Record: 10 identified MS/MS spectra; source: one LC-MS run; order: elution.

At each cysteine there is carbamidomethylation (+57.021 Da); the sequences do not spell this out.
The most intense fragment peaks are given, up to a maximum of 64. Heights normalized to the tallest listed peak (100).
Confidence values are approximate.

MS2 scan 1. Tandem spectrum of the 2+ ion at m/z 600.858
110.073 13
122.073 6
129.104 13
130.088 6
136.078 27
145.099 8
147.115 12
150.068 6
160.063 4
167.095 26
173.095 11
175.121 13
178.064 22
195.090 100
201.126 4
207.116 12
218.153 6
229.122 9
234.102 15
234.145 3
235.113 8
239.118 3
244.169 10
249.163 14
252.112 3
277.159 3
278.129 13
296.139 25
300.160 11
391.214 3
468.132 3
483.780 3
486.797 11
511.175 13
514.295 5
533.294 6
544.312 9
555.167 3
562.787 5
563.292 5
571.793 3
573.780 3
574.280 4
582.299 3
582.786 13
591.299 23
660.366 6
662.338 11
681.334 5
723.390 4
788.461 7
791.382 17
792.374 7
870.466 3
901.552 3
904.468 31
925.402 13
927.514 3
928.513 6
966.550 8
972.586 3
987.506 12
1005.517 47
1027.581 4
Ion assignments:
- y1-H2O, 129.104
- y1, 147.115
- b3, 300.160
- y9++, 486.797
- y10++, 544.312
- b2, 229.122
- y7, 788.461
- y2, 218.153
- y6, 660.366
- y1-NH3, 130.088
- y5-NH3, 514.295
- a2, 201.126
- y9, 972.586
- b7-H2O++, 391.214
- y8, 901.552
- b8, 870.466
Peptide: IDALKEEALAK, 90%
PTMs: none
Calculated mass: 1199.6762 Da
Intensity explained: 16%
Cleavages seen: 8 of 10
Organism: Carnobacterium maltaromaticum
Order not shown by the fragments: E6-A8
Probable second peptide in the scan: GHTLEENMLR/2 at m/z 600.31, with y1 175.121, b2 195.090, b3 296.139, y4 533.294, y5 662.338, y6 791.382, y7 904.468, y8 1005.517

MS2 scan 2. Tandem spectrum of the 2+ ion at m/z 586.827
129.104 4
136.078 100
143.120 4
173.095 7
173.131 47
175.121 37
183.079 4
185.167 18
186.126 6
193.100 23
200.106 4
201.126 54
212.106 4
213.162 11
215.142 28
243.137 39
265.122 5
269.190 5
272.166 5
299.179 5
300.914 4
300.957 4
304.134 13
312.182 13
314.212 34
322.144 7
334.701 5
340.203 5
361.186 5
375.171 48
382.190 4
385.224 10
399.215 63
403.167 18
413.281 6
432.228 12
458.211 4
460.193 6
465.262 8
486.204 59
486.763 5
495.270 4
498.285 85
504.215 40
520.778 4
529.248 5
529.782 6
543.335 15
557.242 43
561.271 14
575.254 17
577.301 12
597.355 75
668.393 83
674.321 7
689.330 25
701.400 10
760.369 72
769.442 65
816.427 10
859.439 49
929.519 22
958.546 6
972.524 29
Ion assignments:
- y7, 760.369
- b2, 201.126
- y8, 859.439
- a2, 173.131
- y1, 175.121
- b3, 314.212
- y9, 972.524
- y6, 689.330
- y5, 561.271
- y4, 432.228
- b4, 413.281
- y9++, 486.763
- y3, 361.186
Peptide: SIIVAQEAADR, 99%
PTMs: none
Calculated mass: 1171.6197 Da
Intensity explained: 27%
Cleavages seen: 8 of 10
Order not shown by the fragments: S1-I2, A9-D10

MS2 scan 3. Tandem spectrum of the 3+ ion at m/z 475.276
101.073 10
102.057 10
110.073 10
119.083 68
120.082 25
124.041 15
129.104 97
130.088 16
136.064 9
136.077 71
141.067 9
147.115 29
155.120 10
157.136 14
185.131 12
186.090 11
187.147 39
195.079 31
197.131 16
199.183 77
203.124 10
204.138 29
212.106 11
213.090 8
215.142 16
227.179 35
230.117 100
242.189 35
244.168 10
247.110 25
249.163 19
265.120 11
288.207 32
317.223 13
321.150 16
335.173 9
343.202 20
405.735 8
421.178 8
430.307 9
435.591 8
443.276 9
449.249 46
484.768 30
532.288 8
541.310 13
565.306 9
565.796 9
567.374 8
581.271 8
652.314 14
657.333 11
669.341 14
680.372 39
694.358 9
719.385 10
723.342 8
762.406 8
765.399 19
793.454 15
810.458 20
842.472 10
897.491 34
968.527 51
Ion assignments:
- b2, 230.117
- y1-H2O, 129.104
- y10, 968.527
- y9++, 449.249
- y9, 897.491
- y10++, 484.768
- y1, 147.115
- y2, 204.138
- y8, 810.458
- b3, 343.202
- y1-NH3, 130.088
- y11++, 541.310
- y3, 317.223
- b2-H2O, 212.106
- imm H, 110.073
- imm Q, 101.073
- imm E, 102.057
- y4, 430.307
- y8++, 405.735
- y5, 567.374
- b2-NH3, 213.090
Peptide: TQLIASGGEHLIGK, 99%
PTMs: none
Calculated mass: 1422.7831 Da
Intensity explained: 41%
Cleavages seen: 10 of 13
Organism: Carnobacterium maltaromaticum
Order not shown by the fragments: T1-Q2, G7-E9

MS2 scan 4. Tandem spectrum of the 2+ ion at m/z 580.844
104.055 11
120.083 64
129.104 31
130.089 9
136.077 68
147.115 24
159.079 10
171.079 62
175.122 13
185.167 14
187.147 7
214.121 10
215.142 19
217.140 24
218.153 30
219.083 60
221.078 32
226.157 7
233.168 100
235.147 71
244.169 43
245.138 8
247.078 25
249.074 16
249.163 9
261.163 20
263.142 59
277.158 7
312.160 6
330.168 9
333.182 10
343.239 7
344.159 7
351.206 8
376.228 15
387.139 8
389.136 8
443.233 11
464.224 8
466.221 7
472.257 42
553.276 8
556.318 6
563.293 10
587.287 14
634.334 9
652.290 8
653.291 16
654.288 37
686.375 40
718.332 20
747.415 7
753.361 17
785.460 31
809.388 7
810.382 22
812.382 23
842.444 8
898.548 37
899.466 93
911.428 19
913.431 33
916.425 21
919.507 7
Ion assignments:
- a2, 235.147
- imm Y, 136.077
- b2, 263.142
- y2, 244.169
- y8, 898.548
- y1-H2O, 129.104
- y7, 785.460
- y1, 147.115
- b3, 376.228
- int. VNTQ, 443.233
- y1-NH3, 130.089
- y2-H2O, 226.157
- y3, 343.239
- int. NTQ, 344.159
Peptide: VYLVNTQVPK, 99%
PTMs: none
Calculated mass: 1159.6601 Da
Intensity explained: 28%
Cleavages seen: 5 of 9
Organism: Carnobacterium maltaromaticum
Order not shown by the fragments: V1-Y2, V4-Q7

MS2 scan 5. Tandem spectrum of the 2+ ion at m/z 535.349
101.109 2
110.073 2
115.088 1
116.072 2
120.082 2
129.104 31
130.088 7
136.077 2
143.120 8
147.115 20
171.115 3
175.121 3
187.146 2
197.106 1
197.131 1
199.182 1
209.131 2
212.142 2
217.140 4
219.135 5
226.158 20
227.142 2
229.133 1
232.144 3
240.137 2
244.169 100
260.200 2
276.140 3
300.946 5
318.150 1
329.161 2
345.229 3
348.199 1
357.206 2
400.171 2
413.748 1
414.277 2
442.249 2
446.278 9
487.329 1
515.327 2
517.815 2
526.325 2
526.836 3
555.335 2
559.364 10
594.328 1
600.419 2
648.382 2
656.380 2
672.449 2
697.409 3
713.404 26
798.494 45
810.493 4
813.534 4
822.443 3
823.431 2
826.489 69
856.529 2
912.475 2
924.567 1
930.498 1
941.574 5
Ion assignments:
- y1-H2O, 129.104
- y1, 147.115
- y1-NH3, 130.088
- y7, 813.534
- b7, 810.493
- parent-NH3++, 526.836
- b6, 697.409
- a1, 101.109
- y2, 260.200
- b2-NH3, 240.137
- y8-NH3, 924.567
Peptide: KQAQQLLIK, 90%
PTMs: none
Calculated mass: 1068.6655 Da
Intensity explained: 17%
Cleavages seen: 4 of 8
Organism: Carnobacterium maltaromaticum
Order not shown by the fragments: K1-Q2, A3-L6

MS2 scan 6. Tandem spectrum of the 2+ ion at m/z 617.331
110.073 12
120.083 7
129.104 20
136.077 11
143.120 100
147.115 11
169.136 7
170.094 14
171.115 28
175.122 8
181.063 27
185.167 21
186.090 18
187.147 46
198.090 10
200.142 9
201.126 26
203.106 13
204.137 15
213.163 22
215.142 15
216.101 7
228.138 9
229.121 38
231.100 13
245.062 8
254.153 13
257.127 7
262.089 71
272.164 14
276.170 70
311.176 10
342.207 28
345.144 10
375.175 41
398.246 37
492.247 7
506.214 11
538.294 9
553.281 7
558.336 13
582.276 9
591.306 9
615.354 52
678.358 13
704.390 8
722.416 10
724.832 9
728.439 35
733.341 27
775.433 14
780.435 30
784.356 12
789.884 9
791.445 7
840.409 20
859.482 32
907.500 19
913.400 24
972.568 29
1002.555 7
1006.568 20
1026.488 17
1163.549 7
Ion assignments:
- b2, 262.089
- y7, 615.354
- b3, 375.175
- y8, 728.439
- y9, 859.482
- y10, 972.568
- y1-H2O, 129.104
- y2, 204.137
- y6, 558.336
- y1, 147.115
- b4, 506.214
- b3-CH4SO, 311.176
- b2-CH4SO, 198.090
- b2-NH3, 245.062
Peptide: NM(ox)LMIGPTGVGK, 99%
PTMs: oxidation on M2
Calculated mass: 1232.6257 Da
Intensity explained: 28%
Cleavages seen: 7 of 11
Order not shown by the fragments: N1-M2, P7-V10
Probable second peptide in the scan: GITINTSHIEYETDTR/3 at m/z 617.31, with b2 171.115, y1 175.122, b3 272.164, y2 276.170, y4 492.247, y6 784.356, y7 913.400, y8 1026.488, y9 1163.549

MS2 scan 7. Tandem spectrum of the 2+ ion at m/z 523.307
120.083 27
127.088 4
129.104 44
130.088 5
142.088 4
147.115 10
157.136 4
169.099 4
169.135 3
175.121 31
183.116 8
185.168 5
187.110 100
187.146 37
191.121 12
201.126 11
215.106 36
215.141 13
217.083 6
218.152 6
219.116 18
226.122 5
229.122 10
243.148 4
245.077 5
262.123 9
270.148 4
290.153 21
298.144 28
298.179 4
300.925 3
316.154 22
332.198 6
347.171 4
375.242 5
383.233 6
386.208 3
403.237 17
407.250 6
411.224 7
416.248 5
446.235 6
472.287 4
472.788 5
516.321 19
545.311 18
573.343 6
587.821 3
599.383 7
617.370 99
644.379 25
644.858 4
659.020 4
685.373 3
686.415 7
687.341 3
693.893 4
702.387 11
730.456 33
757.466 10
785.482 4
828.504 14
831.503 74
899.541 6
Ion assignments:
- a2, 187.110
- y5, 617.370
- y7, 831.503
- int. TI-CO, 187.146
- b2, 215.106
- y6, 730.456
- y1, 175.121
- b3-H2O, 298.144
- b3, 316.154
- y2, 290.153
- y4, 516.321
- y3, 403.237
- int. TI, 215.141
- int. VT, 201.126
- int. ID, 229.122
- int. VT-H2O, 183.116
- y7-H2O++, 407.250
- y3-NH3, 386.208
Peptide: DVTITLIDR, 99%
PTMs: none
Calculated mass: 1044.5815 Da
Intensity explained: 61%
Cleavages seen: 7 of 8
Order not shown by the fragments: D1-V2
Probable second peptide in the scan: FAALVVVGDR/2 at m/z 523.81, with b2 219.116, y3 347.171, y5 545.311, y6 644.379, b8 757.466, y8 828.504, y9 899.541

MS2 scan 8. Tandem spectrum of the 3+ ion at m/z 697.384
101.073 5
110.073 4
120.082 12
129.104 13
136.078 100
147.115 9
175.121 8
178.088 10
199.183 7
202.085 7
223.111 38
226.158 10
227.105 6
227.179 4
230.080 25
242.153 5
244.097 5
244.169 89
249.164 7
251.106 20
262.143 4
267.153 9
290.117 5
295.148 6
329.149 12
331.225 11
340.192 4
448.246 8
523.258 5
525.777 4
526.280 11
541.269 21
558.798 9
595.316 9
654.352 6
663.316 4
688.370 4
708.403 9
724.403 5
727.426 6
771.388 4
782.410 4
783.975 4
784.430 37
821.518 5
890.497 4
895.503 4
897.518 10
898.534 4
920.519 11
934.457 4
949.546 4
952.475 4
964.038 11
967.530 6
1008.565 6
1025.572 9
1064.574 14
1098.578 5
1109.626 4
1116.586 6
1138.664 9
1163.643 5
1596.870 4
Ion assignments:
- imm Y, 136.078
- y2, 244.169
- a2, 223.111
- y7, 784.430
- int. PAEKD, 541.269
- b2, 251.106
- y1-H2O, 129.104
- y18++, 964.038
- y17++, 920.519
- y8, 897.518
- y2-H2O, 226.158
- y1, 147.115
- y9, 1025.572
- y10, 1138.664
- int. LL-CO, 199.183
- y13++, 727.426
- b3-H2O, 290.117
- imm Q, 101.073
- int. LQ, 242.153
- int. LL, 227.179
- b9, 952.475
- y14++, 783.975
- b9-H2O, 934.457
Peptide: YSGTDLTTLLQLPAEKDPK, 99%
PTMs: none
Calculated mass: 2089.0943 Da
Intensity explained: 60%
Cleavages seen: 10 of 18
Order not shown by the fragments: G3-D5, T7-L9, P13-D17

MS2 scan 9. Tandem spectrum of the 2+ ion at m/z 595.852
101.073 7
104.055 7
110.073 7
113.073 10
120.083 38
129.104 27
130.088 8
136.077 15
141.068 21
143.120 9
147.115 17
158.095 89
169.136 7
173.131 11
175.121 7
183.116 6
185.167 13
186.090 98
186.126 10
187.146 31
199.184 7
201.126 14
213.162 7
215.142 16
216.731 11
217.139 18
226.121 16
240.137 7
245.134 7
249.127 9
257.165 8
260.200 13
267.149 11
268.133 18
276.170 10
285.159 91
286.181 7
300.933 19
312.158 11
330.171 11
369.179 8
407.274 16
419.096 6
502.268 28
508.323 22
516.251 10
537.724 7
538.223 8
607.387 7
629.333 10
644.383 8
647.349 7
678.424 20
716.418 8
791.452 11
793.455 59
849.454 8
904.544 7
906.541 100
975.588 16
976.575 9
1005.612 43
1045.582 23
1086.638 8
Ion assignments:
- y8, 906.541
- b2, 186.090
- b3, 285.159
- a2, 158.095
- y7, 793.455
- y9, 1005.612
- imm F, 120.083
- y1-H2O, 129.104
- y4, 508.323
- y6, 678.424
- b3-NH3, 268.133
- y1, 147.115
- y3, 407.274
- int. VT, 201.126
- int. VL-CO, 185.167
- y2, 260.200
- b3-H2O, 267.149
- int. VT-CO, 173.131
- int. TF, 249.127
- a3, 257.165
- y1-NH3, 130.088
- int. VL, 213.162
- y5, 607.387
- int. VT-H2O, 183.116
Peptide: NAVLDAVTFLK, 99%
PTMs: none
Calculated mass: 1189.6707 Da
Intensity explained: 62%
Cleavages seen: 9 of 10
Organism: Carnobacterium maltaromaticum
Order not shown by the fragments: N1-A2

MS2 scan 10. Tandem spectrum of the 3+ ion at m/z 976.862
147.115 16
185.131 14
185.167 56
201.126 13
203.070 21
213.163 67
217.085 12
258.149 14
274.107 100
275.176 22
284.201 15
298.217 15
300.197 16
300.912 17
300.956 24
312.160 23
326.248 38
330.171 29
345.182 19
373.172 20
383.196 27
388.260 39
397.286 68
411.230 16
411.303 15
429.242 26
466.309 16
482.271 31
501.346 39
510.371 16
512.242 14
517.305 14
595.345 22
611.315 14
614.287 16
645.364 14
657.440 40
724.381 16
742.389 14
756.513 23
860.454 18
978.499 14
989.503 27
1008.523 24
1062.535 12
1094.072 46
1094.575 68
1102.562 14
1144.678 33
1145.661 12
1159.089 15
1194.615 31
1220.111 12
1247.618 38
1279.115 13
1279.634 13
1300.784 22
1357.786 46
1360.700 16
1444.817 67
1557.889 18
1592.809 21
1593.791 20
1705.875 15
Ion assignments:
- int. GES, 274.107
- y20++ M+1, 1094.575
- b2, 213.163
- a2, 185.167
- y20++, 1094.072
- y11, 1247.618
- int. PDVAV, 482.271
- int. LSE, 330.171
- int. PDVA, 383.196
- b4, 429.242
- int. PDV, 312.160
- b6-H2O, 595.345
- y14, 1592.809
- b3, 300.197
- y12, 1360.700
- b4-H2O, 411.230
- y15, 1705.875
- int. AVI, 284.201
- int. LGS, 258.149
Peptide: VLSELAEPDVAVITMIGESHIEYLGSR, 90%
PTMs: none
Calculated mass: 2927.4950 Da
Intensity explained: 39%
Cleavages seen: 8 of 26
Organism: Carnobacterium maltaromaticum
Order not shown by the fragments: V1-L2, L5-E7, P8-V12, T14-M15, G17-R27

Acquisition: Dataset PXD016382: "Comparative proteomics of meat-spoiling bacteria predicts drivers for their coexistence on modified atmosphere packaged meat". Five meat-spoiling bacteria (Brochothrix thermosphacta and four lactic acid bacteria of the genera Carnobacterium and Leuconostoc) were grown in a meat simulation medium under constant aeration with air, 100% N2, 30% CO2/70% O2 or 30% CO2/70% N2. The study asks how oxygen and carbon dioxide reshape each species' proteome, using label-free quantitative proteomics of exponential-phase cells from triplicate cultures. The sample: material: bacterial cells; medium: meat simulation medium; time: exponential growth phase. Cleavage enzyme: trypsin. Fragment spectra were generated by HCD and measured on Q Exactive HF-X.